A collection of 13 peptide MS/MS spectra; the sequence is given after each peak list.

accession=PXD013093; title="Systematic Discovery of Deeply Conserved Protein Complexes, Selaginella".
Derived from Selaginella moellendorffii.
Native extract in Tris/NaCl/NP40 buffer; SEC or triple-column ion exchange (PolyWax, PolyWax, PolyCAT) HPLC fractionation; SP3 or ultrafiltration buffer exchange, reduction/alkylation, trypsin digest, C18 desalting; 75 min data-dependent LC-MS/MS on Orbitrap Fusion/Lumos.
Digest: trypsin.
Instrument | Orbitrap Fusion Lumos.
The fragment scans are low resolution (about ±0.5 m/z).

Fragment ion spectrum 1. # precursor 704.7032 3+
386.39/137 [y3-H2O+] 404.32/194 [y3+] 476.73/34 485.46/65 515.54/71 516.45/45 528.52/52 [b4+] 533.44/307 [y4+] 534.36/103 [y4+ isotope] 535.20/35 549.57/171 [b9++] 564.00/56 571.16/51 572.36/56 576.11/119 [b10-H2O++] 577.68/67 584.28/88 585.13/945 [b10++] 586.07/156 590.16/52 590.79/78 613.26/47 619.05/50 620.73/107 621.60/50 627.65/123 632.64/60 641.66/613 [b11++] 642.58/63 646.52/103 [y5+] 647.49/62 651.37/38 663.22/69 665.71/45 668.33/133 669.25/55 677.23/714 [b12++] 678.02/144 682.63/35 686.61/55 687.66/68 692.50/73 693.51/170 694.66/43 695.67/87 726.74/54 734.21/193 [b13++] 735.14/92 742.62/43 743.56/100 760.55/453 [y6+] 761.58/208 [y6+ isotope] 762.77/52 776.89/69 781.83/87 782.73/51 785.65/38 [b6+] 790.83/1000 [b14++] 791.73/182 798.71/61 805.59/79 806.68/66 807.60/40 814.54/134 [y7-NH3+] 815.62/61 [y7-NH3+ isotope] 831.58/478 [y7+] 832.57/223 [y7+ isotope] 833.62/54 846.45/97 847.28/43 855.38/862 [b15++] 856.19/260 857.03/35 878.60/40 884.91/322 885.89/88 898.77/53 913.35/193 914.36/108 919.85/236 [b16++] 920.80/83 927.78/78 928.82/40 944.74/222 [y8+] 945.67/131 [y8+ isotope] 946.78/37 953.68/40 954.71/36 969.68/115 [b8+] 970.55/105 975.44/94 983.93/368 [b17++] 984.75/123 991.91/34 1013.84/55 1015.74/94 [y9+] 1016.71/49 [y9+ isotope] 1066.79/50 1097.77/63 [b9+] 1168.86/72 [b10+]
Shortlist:
  ERIEQELAQALANLEEQK	99%
Modified residues: none
Calculated mass: 2111.0859 Da
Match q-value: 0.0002
Order not shown by the fragments: E1-E4, Q5-E6, L7-A8

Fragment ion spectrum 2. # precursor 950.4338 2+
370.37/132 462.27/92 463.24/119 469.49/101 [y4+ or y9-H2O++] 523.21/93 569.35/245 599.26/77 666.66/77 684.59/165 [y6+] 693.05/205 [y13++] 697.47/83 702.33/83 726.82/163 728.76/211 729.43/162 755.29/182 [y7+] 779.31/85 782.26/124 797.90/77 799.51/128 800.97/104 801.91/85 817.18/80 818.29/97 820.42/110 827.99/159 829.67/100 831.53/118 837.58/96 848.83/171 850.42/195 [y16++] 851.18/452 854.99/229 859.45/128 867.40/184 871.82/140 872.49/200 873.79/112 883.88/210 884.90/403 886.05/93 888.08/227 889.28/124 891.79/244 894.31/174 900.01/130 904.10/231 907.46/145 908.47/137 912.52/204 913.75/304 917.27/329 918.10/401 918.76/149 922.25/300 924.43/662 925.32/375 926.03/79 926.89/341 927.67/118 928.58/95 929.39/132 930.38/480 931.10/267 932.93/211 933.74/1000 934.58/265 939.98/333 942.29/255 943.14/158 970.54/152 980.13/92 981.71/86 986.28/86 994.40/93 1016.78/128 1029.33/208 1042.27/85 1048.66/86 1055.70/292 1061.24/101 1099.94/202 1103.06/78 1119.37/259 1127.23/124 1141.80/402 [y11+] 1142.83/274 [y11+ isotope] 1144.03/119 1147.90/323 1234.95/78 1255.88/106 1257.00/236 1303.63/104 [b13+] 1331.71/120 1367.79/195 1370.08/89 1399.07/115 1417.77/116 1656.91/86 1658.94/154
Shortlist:
  AEEDAENGEAEASKPQPK	90%
Modified residues: none
Calculated mass: 1898.8494 Da
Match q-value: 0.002
Order not shown by the fragments: A1-E2, E3-A5, E6-N7, G8-E11, K14-K18

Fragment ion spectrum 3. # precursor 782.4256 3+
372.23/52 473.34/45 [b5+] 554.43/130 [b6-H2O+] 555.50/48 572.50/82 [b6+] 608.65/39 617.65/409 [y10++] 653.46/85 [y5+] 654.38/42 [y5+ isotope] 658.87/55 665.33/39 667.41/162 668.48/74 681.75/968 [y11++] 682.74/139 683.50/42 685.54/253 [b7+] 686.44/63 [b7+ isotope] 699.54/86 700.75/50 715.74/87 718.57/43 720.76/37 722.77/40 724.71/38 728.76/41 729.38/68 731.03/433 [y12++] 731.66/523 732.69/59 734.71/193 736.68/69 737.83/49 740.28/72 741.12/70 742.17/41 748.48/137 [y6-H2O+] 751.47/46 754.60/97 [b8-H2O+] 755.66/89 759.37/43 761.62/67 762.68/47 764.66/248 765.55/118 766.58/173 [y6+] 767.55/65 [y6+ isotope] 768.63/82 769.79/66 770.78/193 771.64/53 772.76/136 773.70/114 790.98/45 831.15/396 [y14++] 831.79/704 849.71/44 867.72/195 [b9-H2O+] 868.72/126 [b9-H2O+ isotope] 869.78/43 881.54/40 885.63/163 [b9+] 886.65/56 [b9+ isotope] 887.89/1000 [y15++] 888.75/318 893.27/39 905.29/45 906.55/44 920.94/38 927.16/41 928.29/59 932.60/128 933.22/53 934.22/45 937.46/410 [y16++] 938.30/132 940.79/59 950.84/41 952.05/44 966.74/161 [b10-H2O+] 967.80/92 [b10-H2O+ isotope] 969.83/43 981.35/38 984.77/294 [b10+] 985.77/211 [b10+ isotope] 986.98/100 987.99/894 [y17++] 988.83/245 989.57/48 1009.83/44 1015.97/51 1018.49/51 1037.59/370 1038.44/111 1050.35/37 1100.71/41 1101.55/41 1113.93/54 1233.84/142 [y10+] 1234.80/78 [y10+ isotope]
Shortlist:
  GSQVTVLSIVKPQELLEDDFK	99%
Modified residues: none
Calculated mass: 2344.2526 Da
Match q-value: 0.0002
Order not shown by the fragments: G1-V4, S8-I9, P12-L15, E17-K21

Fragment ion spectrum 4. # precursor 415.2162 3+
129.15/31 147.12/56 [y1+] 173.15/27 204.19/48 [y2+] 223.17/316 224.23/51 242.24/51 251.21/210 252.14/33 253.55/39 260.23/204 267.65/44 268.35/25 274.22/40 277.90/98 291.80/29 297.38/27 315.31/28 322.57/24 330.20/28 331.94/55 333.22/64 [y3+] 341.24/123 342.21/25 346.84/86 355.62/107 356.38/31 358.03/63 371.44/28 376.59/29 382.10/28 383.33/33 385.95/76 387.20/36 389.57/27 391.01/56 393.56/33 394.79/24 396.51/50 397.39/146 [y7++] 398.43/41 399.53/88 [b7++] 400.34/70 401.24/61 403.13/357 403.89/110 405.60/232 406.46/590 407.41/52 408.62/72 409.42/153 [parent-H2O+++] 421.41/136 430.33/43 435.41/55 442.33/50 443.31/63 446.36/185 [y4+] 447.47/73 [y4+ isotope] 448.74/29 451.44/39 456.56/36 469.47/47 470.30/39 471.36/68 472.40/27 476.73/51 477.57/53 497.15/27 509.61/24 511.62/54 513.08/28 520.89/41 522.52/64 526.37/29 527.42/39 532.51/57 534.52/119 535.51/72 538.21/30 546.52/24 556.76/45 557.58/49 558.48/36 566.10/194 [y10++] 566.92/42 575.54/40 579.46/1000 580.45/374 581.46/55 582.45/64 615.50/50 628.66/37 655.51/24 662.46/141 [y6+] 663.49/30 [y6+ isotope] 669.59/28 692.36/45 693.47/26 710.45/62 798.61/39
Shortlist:
  LSHLMSELEGK	99%
Modified residues: none
Calculated mass: 1242.6278 Da
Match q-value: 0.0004
Order not shown by the fragments: S2-L4, S6-E7

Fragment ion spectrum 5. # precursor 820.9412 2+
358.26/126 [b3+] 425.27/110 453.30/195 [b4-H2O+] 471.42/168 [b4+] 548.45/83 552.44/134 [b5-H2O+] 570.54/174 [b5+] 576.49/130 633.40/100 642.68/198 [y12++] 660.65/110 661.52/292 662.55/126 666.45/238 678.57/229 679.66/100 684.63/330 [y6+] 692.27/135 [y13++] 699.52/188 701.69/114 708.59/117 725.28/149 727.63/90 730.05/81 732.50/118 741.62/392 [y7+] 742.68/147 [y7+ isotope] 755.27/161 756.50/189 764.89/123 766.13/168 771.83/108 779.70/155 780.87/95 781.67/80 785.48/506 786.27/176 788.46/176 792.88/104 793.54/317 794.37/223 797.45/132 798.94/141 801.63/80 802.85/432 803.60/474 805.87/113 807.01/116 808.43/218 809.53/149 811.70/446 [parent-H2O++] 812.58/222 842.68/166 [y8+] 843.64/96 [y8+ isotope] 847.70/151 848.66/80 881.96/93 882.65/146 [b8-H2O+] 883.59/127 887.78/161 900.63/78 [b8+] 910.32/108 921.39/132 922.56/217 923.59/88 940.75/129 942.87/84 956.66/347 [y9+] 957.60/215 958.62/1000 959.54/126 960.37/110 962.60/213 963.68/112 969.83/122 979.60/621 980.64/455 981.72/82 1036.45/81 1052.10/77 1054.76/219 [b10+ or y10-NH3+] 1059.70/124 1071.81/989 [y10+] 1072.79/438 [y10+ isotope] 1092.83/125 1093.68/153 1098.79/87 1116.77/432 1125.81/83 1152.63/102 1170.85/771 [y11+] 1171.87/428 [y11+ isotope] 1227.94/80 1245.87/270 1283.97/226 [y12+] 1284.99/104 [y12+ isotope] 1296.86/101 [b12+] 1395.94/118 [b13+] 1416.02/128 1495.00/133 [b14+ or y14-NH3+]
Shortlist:
  EEVIVDNTGPELVVK	99%
Modified residues: none
Calculated mass: 1639.8669 Da
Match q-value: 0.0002
Order not shown by the fragments: P10-L12, V14-K15

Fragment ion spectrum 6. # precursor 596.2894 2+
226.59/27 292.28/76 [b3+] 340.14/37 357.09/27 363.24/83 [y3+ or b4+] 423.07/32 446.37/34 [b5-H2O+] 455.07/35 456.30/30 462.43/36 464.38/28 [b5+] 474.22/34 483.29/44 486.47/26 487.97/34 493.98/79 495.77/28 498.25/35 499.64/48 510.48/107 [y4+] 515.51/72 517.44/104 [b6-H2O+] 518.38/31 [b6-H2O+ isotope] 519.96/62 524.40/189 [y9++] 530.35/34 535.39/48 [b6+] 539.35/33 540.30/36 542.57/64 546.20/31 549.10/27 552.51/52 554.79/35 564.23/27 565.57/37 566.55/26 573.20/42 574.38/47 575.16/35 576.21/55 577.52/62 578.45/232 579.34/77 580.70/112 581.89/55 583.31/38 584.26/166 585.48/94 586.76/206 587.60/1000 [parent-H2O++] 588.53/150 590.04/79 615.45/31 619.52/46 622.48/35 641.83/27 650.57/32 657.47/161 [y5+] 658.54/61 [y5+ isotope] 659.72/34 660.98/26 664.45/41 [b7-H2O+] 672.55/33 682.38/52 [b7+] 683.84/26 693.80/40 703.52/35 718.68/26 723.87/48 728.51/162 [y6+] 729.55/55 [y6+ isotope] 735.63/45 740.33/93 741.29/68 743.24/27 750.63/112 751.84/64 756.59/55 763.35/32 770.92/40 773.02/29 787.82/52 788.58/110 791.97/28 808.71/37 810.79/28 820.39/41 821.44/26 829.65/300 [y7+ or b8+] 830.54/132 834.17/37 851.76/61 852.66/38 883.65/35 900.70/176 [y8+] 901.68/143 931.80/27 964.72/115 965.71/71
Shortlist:
  SGFATAFFTDK	99%
Modified residues: none
Calculated mass: 1190.5608 Da
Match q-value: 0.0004
Order not shown by the fragments: S1-G2, A4-T5, F8-K11

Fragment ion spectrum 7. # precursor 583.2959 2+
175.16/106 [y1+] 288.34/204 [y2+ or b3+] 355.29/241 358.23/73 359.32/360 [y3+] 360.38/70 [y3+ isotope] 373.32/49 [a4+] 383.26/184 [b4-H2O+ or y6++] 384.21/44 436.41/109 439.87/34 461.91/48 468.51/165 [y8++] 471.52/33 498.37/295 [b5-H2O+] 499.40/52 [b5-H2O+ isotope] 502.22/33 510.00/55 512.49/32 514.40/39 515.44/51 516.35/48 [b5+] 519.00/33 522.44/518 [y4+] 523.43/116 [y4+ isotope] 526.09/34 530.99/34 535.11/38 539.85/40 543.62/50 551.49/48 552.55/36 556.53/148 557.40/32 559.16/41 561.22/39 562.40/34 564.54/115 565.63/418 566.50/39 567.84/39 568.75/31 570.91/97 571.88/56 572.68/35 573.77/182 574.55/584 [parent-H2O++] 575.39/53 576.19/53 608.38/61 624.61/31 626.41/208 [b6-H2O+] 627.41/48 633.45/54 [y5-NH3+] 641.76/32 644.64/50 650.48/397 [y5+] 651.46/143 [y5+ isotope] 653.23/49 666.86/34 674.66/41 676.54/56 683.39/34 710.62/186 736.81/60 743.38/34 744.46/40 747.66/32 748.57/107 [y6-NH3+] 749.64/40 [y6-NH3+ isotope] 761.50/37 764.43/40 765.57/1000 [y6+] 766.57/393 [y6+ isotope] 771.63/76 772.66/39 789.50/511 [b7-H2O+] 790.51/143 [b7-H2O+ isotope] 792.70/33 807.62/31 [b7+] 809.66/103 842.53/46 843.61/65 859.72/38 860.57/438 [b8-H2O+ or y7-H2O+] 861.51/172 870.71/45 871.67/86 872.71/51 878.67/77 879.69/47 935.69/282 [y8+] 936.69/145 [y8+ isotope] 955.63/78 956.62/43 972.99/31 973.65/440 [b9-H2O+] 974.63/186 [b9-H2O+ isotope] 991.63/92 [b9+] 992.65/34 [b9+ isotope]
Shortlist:
  ETGLDQYAIR	99%
Modified residues: none
Calculated mass: 1164.5775 Da
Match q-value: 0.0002
Order not shown by the fragments: E1-T2, G3-L4, A8-I9

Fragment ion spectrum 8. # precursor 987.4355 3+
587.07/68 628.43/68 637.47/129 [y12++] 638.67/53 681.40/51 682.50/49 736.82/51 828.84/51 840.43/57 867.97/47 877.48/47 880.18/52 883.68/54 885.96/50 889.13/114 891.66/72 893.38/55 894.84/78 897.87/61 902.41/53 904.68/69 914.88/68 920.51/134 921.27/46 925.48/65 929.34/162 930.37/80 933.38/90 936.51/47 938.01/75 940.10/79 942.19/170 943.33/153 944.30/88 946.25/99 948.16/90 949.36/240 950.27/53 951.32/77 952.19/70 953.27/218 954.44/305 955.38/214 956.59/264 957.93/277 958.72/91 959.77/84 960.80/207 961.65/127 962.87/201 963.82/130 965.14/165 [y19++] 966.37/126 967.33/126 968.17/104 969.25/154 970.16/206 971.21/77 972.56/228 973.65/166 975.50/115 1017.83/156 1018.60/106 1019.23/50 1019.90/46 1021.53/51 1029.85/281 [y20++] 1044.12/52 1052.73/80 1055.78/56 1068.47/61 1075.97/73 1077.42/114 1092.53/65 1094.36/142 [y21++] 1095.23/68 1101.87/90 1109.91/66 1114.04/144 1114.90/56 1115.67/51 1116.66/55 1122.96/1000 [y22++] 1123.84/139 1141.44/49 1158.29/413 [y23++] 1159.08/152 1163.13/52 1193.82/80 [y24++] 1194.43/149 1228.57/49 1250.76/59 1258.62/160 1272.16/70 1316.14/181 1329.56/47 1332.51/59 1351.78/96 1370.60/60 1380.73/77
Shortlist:
  TTQDEAAGEETPAAAEDPAKEDQSGDQAK	90%
Modified residues: none
Calculated mass: 2959.2803 Da
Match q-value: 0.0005
From protein: MBD domain-containing protein (SELMODRAFT_437471, D8QR39)
Protein positions: 191-219
Order not shown by the fragments: T1-E5, T11-D17, P18-K29

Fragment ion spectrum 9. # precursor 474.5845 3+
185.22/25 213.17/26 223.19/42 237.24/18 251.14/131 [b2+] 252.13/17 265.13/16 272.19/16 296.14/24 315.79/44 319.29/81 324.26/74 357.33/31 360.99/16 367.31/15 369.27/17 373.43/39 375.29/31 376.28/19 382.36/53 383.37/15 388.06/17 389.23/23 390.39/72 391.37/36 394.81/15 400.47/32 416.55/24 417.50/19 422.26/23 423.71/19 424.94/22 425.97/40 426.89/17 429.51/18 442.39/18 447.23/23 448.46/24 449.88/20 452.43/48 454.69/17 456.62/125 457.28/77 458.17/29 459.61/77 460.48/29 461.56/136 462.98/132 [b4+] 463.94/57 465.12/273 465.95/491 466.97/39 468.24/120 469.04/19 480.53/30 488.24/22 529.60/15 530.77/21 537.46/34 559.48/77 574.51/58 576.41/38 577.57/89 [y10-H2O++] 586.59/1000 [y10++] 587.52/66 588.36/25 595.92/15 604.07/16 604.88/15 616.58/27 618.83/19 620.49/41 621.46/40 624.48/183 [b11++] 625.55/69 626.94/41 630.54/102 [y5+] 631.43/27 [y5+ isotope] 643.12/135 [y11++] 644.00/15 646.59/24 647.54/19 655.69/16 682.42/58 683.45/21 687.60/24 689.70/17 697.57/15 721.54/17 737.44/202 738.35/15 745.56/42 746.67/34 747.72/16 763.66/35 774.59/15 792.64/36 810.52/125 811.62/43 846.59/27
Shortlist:
  HLPDLTDTEKPR	99%
Modified residues: none
Calculated mass: 1420.7310 Da
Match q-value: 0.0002
From protein: 40S ribosomal protein S6 (SELMODRAFT_172795, D8RMS7)
Protein positions: 122-133
Order not shown by the fragments: P3-D4, L5-D7, T8-P11

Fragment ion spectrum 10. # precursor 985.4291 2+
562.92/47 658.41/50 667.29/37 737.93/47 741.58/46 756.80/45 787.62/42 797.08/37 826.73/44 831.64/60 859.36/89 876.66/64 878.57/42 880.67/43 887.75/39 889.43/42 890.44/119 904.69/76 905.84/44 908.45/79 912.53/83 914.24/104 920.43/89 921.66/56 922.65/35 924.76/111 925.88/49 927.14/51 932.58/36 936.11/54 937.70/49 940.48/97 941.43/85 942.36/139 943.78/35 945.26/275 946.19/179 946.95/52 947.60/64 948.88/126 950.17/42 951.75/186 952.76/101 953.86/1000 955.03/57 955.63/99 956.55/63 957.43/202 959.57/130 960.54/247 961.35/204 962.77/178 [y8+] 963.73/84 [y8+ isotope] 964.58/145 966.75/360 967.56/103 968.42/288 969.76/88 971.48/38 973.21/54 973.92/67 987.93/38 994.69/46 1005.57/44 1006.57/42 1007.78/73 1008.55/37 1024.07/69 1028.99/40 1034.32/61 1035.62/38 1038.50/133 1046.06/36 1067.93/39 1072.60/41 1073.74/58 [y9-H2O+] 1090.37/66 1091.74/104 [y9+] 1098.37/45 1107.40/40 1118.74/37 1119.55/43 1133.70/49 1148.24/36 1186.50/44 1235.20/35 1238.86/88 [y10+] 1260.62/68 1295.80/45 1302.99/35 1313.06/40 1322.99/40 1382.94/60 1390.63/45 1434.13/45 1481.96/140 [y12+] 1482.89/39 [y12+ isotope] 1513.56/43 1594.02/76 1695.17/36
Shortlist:
  AM[Oxidation]AAQNEFEAQDDKEEK	90%
Modified residues: oxidation on M2
Calculated mass: 1968.8371 Da
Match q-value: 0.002
Order not shown by the fragments: A1-Q5, N6-E7, A10-K17

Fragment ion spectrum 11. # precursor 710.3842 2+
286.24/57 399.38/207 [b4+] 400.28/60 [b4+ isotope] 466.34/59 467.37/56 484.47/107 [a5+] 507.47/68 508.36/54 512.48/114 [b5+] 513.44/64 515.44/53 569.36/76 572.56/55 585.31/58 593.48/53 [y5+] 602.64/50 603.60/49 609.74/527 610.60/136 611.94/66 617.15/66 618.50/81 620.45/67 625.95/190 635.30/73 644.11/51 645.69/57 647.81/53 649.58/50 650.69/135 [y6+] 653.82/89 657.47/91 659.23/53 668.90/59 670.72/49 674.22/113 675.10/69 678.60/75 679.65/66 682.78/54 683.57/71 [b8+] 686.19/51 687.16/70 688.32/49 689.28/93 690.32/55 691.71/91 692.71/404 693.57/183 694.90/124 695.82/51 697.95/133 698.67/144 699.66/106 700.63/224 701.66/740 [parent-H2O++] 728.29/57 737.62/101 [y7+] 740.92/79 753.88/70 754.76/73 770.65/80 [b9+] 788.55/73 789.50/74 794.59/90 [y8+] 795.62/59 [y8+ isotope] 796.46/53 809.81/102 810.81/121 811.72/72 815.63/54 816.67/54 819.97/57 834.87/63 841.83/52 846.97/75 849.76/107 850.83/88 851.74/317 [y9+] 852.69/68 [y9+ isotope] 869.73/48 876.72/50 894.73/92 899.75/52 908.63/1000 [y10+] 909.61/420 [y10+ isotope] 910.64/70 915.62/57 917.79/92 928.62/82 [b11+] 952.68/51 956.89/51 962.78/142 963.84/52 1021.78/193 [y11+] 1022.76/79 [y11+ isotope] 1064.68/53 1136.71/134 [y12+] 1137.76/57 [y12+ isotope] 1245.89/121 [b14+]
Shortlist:
  IGLDIGGGSGTFAVR	99%
Modified residues: none
Calculated mass: 1418.7518 Da
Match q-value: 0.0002
Order not shown by the fragments: I1-L3, F12-V14

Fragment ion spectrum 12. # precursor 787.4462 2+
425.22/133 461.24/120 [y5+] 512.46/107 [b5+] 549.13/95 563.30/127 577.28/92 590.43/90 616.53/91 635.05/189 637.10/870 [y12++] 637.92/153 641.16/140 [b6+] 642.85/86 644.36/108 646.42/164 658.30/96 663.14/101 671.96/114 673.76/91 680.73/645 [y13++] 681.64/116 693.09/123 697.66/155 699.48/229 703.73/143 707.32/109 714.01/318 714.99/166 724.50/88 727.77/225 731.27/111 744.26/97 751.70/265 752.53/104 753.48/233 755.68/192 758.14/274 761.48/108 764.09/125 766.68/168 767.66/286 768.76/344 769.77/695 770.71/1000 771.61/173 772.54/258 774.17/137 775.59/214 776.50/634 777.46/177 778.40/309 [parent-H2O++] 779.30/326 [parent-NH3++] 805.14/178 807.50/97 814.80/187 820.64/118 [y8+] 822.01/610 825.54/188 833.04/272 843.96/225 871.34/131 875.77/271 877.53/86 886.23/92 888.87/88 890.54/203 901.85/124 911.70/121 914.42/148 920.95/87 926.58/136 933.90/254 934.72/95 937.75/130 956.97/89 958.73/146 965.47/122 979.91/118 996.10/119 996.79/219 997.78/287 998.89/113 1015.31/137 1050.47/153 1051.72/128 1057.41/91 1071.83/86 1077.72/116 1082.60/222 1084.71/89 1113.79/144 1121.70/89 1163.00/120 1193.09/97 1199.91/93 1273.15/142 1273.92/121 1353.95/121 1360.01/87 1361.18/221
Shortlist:
  DVSPLEIFVIGSIGK	90%
Modified residues: none
Calculated mass: 1572.8763 Da
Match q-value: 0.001
Order not shown by the fragments: D1-V2, P4-L5, F8-I10, G11-K15

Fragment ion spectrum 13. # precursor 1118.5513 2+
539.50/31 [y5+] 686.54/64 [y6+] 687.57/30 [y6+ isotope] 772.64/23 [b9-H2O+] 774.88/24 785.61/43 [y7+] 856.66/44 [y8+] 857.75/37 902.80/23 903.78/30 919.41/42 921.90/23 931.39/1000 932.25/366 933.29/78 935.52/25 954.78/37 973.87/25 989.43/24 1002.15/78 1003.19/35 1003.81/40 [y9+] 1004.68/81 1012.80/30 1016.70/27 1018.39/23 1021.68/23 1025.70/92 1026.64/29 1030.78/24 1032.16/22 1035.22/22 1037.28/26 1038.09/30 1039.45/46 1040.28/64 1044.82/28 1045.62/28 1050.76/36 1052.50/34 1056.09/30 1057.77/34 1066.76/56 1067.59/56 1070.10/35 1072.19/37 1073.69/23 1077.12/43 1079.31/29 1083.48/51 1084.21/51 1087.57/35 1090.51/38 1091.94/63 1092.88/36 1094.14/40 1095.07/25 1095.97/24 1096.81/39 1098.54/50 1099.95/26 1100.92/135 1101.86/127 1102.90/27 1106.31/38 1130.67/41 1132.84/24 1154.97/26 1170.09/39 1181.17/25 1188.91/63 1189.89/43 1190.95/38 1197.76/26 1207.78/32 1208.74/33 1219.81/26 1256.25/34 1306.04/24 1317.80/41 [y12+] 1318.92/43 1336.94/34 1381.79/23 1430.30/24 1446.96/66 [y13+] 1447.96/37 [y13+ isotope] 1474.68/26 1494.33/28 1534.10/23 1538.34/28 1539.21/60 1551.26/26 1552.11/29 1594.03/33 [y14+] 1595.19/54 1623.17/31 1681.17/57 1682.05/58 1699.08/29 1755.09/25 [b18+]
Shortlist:
  SAGLGGLSFEEGQFAVFGYATK	90%
Modified residues: none
Calculated mass: 2235.0848 Da
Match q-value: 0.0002
Order not shown by the fragments: S1-S8, E11-Q13, Y19-K22